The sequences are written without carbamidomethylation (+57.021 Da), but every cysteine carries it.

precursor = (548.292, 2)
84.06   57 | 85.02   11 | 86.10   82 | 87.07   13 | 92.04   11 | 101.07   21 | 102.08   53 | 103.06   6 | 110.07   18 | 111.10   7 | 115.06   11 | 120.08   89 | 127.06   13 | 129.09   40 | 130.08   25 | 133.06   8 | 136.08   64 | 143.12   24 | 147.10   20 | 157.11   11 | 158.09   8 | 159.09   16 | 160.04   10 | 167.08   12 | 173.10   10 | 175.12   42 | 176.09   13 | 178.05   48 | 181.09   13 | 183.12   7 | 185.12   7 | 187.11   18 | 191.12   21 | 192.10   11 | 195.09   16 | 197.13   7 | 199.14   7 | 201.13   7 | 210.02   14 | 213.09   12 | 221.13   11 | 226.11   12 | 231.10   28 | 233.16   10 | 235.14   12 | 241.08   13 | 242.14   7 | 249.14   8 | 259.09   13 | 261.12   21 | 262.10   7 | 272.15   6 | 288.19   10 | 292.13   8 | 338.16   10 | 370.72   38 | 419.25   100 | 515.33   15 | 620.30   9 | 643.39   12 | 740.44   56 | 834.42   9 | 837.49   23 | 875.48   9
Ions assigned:
175.12: y1
515.33: y4
643.39: y5
740.44: y6
370.72: y6++
837.49: y7
419.25: y7++
259.09: b2
158.09: y1-NH3
241.08: b2-H2O
231.10: a2
86.10: immonium L/I
First choice: EEPPQNLLR, probability 99%
Taxon: Mus musculus

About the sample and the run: Sample origin: Mus musculus. Experimental condition: extract: anti-Kv1.2 immunoprecipitate (CHAPS-solubilised). The digestion used trypsin. Instrument = Q Exactive.